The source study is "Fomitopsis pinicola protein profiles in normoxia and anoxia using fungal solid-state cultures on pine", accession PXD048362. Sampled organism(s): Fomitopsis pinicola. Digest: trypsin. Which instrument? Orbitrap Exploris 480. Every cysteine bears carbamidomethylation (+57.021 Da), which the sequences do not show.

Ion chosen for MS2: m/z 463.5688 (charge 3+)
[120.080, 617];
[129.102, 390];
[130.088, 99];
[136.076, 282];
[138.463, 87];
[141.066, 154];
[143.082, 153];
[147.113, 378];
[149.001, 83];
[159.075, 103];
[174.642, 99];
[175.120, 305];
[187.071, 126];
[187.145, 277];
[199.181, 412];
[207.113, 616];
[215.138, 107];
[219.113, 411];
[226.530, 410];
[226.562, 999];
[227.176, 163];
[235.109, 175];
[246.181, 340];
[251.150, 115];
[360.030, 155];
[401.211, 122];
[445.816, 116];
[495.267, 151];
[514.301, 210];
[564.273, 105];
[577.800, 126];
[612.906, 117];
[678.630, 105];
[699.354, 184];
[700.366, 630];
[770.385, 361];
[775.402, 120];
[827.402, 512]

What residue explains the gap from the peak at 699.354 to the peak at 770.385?
The spacing of 71.031 matches alanine (A), whose residue mass is 71.037.

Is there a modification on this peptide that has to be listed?
Modifications to report: none.

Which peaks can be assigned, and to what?
175.120	y1+ +R
699.354	y6+
770.385	y7+ +A
577.800	y11++
235.109	b2+ +SF
827.402	b8+
564.273	b11++ +NVS
207.113	a2+
120.080	Imm-F

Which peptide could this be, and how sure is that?
SFAAEIAHNVSSR
ID confidence: high

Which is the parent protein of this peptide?
60S ribosomal protein L32 (FOMPIDRAFT_1021958, S8ELU6, Fomitopsis schrenkii), residues 89 to 101.

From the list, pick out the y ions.
y1, y6, y7 and y11.

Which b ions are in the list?
b2, b8 and b11.